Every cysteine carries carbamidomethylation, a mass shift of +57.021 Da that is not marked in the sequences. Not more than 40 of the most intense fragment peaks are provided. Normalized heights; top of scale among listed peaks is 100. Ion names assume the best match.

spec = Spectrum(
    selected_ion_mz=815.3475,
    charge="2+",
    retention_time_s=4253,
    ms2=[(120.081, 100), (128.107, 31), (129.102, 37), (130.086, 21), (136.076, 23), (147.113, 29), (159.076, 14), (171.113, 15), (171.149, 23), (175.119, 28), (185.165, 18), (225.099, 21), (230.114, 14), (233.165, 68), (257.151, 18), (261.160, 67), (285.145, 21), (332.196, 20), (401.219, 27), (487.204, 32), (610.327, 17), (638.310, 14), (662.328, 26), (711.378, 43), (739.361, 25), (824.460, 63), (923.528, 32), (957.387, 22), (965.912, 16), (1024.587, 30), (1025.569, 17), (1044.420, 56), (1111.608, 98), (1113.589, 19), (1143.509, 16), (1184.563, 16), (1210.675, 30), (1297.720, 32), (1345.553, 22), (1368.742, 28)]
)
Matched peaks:
- y1 +R, 175.119
- y7, 957.387
- y8 +S, 1044.420
- y9 +V, 1143.509
- y11 +SD, 1345.553
- b2 +[+42.0106]-LE, 285.145
- b4 +SD, 487.204
- a1, 128.107
- a2, 257.151
- Imm-Y, 136.076
Plausible peptides: {"[+42.0106]-LESDVSAQMEYCR": "35%"}
Neutral mass: 1628.680 Da

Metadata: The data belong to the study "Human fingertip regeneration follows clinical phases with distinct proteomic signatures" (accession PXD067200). Sample from Homo sapiens. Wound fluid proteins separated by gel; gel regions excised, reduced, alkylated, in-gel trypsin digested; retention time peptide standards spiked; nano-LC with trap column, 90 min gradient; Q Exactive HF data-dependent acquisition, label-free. Experimental condition: material: wound fluid; clinical group: fingertip amputation wound; treatment: silicone finger cap. The proteins were cleaved with trypsin. Spectra from Q Exactive HF.